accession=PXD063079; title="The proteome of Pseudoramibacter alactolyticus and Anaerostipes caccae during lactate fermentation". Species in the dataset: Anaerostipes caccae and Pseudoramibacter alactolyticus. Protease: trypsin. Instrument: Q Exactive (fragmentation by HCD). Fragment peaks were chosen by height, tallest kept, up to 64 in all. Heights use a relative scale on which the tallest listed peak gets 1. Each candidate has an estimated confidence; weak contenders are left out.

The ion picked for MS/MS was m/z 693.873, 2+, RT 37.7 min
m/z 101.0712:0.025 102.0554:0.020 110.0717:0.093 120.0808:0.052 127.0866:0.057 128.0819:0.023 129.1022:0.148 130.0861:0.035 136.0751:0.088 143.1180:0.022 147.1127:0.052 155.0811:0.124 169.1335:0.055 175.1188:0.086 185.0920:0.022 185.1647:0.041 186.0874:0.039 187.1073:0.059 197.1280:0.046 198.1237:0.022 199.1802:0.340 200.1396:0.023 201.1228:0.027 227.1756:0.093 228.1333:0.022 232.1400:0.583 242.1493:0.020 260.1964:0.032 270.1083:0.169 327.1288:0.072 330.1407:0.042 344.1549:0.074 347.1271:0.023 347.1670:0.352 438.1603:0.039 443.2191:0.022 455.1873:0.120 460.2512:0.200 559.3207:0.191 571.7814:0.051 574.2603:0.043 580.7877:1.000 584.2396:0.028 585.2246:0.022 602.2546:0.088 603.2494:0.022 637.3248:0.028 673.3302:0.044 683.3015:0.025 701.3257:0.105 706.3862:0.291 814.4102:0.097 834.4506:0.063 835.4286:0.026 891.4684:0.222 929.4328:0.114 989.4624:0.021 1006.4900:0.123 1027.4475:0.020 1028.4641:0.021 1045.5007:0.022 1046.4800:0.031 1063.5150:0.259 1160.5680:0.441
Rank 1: LLPGDGQFVIN(deam)GR, 0.99
Modifications: deamidation on N11
Intensity explained: 77%
Backbone bonds with an ion: 12 of 12
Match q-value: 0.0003
Source protein: Small ribosomal subunit protein uS9 (rpsI, E6MHJ0)
Organism: Pseudoramibacter alactolyticus
Order not shown by the fragments: none
Fragment matches:
m/z 101.0712:0.025[Q immonium] 102.0554:0.020[unknown] 110.0717:0.093[unknown] 120.0808:0.052[F immonium] 127.0866:0.057[int PG-CO] 128.0819:0.023[unknown] 129.1022:0.148[unknown] 130.0861:0.035[unknown] 136.0751:0.088[unknown] 143.1180:0.022[unknown] 147.1127:0.052[unknown] 155.0811:0.124[int PG] 169.1335:0.055[unknown] 175.1188:0.086[y1] 185.0920:0.022[unknown] 185.1647:0.041[unknown] 186.0874:0.039[int GQ] 187.1073:0.059[unknown] 197.1280:0.046[unknown] 198.1237:0.022[unknown] 199.1802:0.340[a2] 200.1396:0.023[unknown] 201.1228:0.027[unknown] 227.1756:0.093[b2] 228.1333:0.022[unknown] 232.1400:0.583[y2] 242.1493:0.020[unknown] 260.1964:0.032[unknown] 270.1083:0.169[int PGD] 327.1288:0.072[int PGDG] 330.1407:0.042[y3-NH3] 344.1549:0.074[unknown] 347.1271:0.023[unknown] 347.1670:0.352[y3] 438.1603:0.039[unknown] 443.2191:0.022[unknown] 455.1873:0.120[int PGDGQ] 460.2512:0.200[y4] 559.3207:0.191[y5] 571.7814:0.051[y11-H2O++] 574.2603:0.043[unknown] 580.7877:1.000[y11++] 584.2396:0.028[unknown] 585.2246:0.022[unknown] 602.2546:0.088[int PGDGQF] 603.2494:0.022[unknown] 637.3248:0.028[y12++] 673.3302:0.044[unknown] 683.3015:0.025[unknown] 701.3257:0.105[unknown] 706.3862:0.291[y6] 814.4102:0.097[unknown] 834.4506:0.063[y7] 835.4286:0.026[unknown] 891.4684:0.222[y8] 929.4328:0.114[unknown] 989.4624:0.021[y9-NH3] 1006.4900:0.123[y9] 1027.4475:0.020[unknown] 1028.4641:0.021[unknown] 1045.5007:0.022[y10-H2O] 1046.4800:0.031[y10-NH3] 1063.5150:0.259[y10] 1160.5680:0.441[y11]